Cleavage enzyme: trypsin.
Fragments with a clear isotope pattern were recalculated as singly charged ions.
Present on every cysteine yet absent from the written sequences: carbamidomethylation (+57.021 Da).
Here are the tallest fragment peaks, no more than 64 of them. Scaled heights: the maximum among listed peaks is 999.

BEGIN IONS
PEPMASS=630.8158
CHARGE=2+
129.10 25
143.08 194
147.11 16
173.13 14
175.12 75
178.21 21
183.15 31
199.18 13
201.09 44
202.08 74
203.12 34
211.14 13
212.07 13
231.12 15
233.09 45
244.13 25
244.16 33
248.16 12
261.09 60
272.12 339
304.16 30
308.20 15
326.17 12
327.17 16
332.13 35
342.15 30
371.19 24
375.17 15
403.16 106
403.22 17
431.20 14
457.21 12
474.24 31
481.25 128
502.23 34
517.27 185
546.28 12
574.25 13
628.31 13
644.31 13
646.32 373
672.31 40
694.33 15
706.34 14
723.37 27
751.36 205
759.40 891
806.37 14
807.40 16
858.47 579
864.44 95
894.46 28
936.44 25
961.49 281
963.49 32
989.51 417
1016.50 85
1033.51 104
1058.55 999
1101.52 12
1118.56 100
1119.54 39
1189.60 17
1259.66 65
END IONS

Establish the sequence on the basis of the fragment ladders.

Taking the precursor at m/z 630.8158 with its charge of 2+, we get a neutral mass of 1259.617 Da.

y-ion ladder, read starting at the C-terminus, from H2O plus a proton (19.018):
y1 175.12: +156.10 = R
y2 304.16: +129.04 = E
y4 517.27: +213.11 = a gap consistent with G + R, or N + V
y5 646.32: +129.05 = E
y6 759.40: +113.08 = L/I
y7 858.47: +99.07 = V
y8 989.51: +131.04 = M
y9 1118.56: +129.05 = E
Gap from the last y ion to MH+: 142.06 = maybe A + A

b series | from N-terminus | start H+ (1.007):
b2 143.08: +142.07 = maybe A + A
b3 272.12: +129.04 = E
b4 403.16: +131.04 = M
b5 502.23: +99.07 = V

What the steps support is <142.07>EMVLE<213.11>ER; they leave the rest open. Leu and Ile weigh the same, so both are written L.

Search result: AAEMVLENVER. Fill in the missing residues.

142.07 = AA (calculated 142.074)
213.11 = NV (calculated 213.111)
The peptide's calculated mass is 1259.618 Da.

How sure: high, 99%
Assignments: 759.40 = y6; 858.47 = y7; 989.51 = y8; 646.32 = y5; 272.12 = b3; 143.08 = b2; 517.27 = y4; 403.16 = b4; 1118.56 = y9; 175.12 = y1; 261.09 = int(EM); 233.09 = int(EM-CO); 201.09 = int(AE); 332.13 = int(AEM); 502.23 = b5; 203.12 = int(MV-CO); 474.24 = a5; 304.16 = y2; 244.13 = a3; 231.12 = int(MV); 375.17 = a4; 431.20 = int(AEMV); 628.31 = y5-H2O; 1101.52 = y9-NH3